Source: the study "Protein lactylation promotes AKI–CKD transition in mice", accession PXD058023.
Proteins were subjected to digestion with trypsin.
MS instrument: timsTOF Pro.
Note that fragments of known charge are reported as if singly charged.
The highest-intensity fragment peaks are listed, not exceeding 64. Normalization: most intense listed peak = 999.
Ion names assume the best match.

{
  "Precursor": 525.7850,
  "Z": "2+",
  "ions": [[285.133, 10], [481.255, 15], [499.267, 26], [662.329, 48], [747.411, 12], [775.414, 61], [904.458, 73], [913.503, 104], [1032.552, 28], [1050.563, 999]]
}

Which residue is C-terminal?
Lysine, K.

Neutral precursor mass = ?
1049.555 Da, from (m/z − 1.00728) × 2.

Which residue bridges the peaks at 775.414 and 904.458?
Subtraction gives 129.044, which matches the residue mass of glutamate (E) (129.043).

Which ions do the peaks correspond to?
y6+ (913.503), b2+ (285.133), b3+ (499.267), b4+ (662.329), b5+ (775.414), b6+ (904.458), b3-H2O+ (481.255), prec+ (1050.563)

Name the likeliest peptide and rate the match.
HFK[+86.0368]YLEK
Estimated probability: 0.90

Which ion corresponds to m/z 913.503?
The m/z 913.503 peak is y6+, meaning the last 6 residues (FKYLEK), charge 1+.

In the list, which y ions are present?
y6.

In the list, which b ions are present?
b2, b3, b4, b5 and b6.